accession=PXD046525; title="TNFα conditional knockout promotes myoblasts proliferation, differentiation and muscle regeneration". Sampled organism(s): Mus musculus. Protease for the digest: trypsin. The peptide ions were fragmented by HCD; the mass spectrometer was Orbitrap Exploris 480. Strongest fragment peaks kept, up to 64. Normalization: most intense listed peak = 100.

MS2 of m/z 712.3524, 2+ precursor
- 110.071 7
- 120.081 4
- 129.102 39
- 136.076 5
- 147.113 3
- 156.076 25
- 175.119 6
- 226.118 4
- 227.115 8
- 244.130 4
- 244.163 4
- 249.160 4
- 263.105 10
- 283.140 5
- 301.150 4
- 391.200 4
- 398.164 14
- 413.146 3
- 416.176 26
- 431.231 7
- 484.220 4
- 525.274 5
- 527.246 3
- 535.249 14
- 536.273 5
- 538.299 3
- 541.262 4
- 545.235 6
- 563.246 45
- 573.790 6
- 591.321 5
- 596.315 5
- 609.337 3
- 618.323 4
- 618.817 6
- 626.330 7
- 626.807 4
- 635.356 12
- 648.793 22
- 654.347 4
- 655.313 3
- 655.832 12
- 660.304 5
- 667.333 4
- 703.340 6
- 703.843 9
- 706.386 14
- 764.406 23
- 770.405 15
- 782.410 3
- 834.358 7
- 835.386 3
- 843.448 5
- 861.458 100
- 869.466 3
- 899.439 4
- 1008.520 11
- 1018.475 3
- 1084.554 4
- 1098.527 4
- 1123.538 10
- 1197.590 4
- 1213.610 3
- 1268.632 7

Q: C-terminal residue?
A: Histidine (H).

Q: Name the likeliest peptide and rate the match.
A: GDKDFPPAAAQVAH, confident

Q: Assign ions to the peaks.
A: 110.071 = immonium H; 120.081 = immonium F; 156.076 = y1; 227.115 = y2; 244.130 = int. DK; 263.105 = int. DF; 283.140 = b3-H2O; 301.150 = b3; 391.200 = int. KDF; 398.164 = b4-H2O; 416.176 = b4; 431.231 = y9++; 525.274 = y5; 535.249 = a5; 538.299 = int. PAAAQV; 541.262 = b11-NH3++; 545.235 = b5-H2O; 563.246 = b5; 596.315 = y6; 626.330 = y12++; 660.304 = b6; 703.340 = prec-H2O++; 703.843 = prec-NH3++; 764.406 = y8; 861.458 = y9; 899.439 = b9; 1008.520 = y10; 1098.527 = b11; 1123.538 = y11; 1197.590 = b12; 1268.632 = b13

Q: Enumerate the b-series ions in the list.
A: b3, b4, b5, b6, b9, b11, b12 and b13.

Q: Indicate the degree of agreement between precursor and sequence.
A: That is an error of +0.8 ppm, since the calculated m/z is 712.3519.

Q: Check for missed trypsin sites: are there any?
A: 1 found, after K3.

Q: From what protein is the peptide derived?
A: Death-associated protein 1 (Dap, Q91XC8), residues 66 to 79.